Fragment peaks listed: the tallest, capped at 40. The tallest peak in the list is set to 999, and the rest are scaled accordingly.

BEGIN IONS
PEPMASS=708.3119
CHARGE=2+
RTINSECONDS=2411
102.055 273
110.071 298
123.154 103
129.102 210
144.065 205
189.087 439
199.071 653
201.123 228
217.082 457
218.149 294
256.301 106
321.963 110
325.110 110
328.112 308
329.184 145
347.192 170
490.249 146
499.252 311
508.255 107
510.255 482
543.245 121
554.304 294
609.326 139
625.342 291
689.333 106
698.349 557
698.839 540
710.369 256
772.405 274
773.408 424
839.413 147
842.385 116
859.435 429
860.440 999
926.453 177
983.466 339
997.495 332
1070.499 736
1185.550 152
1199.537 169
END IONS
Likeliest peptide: DTESGSETVYEAK [very strong]
Modifications: none | Elemental formula: C58H90N14O27 | Calculated mass: 1414.6100 Da | Precursor mass error: -0.5 ppm | Bond coverage: 10 of 12 | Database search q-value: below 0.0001 | Protein: L-lysine N6-monooxygenase MbtG (BATR1942_02540, A0ABM5LUN7) | Position in protein: 132-144 | Taxon: Bacillus atrophaeus | Order not fixed by the main ion series: D1-T2, A12-K13
What each peak is: 1070.50 y(10); 199.07 b(2)-H2O; 510.26 y(4); 217.08 b(2); 189.09 a(2); 983.47 y(9); 328.11 b(3)-H2O; 218.15 y(2); 102.06 imm(E); 710.37 y(6); 201.12 y(2)-NH3; 129.10 y(1)-H2O; 926.45 y(8); 347.19 y(3); 1199.54 y(11); 839.41 y(7); 329.18 y(3)-H2O; 609.33 y(5)
Likely co-fragmented peptide: EVSTHSFAPGAGPR (2+), giving 554.30 y(6); 625.34 y(7); 772.41 y(8); 859.44 y(9)

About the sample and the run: Organism of origin: Bacillus atrophaeus ATCC 9372. Spore proteins briefly migrated on SDS-PAGE, excised as a single band, trypsin digested, and analysed by LC-MS/MS on a Q Exactive HF. Proteins were digested with trypsin. Which instrument? Q Exactive HF.